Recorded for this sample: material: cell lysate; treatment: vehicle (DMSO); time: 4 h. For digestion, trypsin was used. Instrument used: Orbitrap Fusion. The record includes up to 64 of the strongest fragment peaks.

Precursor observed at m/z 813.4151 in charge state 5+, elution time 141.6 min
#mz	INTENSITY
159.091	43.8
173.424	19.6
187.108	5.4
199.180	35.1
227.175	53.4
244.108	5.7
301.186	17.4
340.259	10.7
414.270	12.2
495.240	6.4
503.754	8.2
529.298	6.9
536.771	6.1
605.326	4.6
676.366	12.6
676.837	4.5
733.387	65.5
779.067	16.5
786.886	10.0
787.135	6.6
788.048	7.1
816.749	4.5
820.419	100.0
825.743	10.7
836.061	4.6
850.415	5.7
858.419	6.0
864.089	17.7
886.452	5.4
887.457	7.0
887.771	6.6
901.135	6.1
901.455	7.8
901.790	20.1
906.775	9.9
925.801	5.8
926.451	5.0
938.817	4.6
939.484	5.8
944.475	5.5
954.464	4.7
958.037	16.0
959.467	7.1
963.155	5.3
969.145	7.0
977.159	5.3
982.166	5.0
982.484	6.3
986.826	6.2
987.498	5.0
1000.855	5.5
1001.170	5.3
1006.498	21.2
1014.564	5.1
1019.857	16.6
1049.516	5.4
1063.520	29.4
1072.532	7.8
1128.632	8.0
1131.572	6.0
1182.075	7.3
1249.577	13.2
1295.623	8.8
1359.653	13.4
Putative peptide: LLLPVDHVEGKEFSNDTEHKVVDVIDAGWSGFDIGPK
Confidence in the match: fairly confident, 90%
Molecular formula: C184H280N46O58
Error: +0.4 ppm
Matched intensity: 59%
Backbone bonds with an ion: 13 of 36
Precursor neutral mass: 4062.039 Da
Ion assignments: 301.186: y3 +GPK, 414.270: y4 +I, 529.298: y5 +D, 676.366: y6 +F, 733.387: y7 +G, 820.419: y8 +S, 1006.498: y9 +W, 503.754: y9^2+, 1063.520: y10 +G, 1249.577: y12 +DA, 227.175: b2 +LL, 340.259: b3 +L, 901.135: b24^3+, 938.817: b25^3+ +I, 977.159: b26^3+ +D, 1000.855: b27^3+ +A, 1019.857: b28^3+ +G, 495.240: y9-NH3^2+, 199.180: a2, 244.108: internal GW, 159.091: imm(W)